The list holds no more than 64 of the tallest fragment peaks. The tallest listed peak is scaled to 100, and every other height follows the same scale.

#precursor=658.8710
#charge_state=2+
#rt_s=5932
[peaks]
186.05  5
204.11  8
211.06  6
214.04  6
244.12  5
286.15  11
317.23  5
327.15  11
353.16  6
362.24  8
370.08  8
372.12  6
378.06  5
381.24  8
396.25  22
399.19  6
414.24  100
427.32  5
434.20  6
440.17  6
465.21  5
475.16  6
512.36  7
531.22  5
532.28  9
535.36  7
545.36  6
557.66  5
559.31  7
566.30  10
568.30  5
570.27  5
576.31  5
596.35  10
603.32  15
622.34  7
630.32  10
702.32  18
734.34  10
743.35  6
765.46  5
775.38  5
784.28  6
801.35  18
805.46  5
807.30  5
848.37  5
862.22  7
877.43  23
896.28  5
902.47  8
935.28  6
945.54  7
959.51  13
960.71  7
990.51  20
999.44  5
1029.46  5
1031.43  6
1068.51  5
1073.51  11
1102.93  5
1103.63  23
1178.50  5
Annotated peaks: 244.12: y2 +PK | 372.12: y4 +GA | 535.36: y5 +Y | 734.34: y7 +QA | 877.43: y8 +E(+14.02) | 990.51: y9 +I | 1103.63: y10 +I | 214.04: b2 +NV | 327.15: b3 +I | 440.17: b4 +I | 945.54: b8 | 1073.51: b10 +GA | 566.30: b5-NH3 | 765.46: b7-NH3 | 186.05: a2
First choice: NVIIE(+14.02)QAYGAPK 90%
Molecular formula: C60H97N15O18
Matched intensity: 25%
Bonds covered: 7 of 11
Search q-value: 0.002
Observed mass: 1315.727 Da
Stretches of unproven order: N1-V2, Q6-A7, G9-A10, P11-K12

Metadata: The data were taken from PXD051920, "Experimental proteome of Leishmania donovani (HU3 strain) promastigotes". The sample comes from Leishmania donovani. The proteins had been digested by trypsin. These spectra were measured on LTQ Orbitrap Velos. The fragment scans are low resolution (about ±0.5 m/z).